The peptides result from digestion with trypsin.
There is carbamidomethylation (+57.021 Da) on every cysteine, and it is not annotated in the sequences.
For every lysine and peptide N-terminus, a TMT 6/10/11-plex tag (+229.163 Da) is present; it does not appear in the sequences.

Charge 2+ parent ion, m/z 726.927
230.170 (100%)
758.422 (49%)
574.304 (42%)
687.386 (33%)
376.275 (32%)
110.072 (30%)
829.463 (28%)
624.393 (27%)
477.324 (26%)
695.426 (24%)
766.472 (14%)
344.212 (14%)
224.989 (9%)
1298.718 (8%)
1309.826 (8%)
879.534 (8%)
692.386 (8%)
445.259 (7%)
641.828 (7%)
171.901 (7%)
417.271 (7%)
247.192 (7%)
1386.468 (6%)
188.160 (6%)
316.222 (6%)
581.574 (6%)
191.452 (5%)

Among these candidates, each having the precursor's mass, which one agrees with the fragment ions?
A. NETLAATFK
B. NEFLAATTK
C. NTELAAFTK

C: NTELAAFTK. For the b and y ions, the match counts are 10 for A, 4 for B and 12 for C.

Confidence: near certain, 99%
Interpreted peaks:
376.275,y1 +K
477.324,y2 +T
624.393,y3 +F
695.426,y4 +A
766.472,y5 +A
879.534,y6 +L
344.212,b1 +N
445.259,b2 +T
574.304,b3 +E
687.386,b4 +L
758.422,b5 +A
829.463,b6 +A
316.222,a1
417.271,a2
230.170,intact tag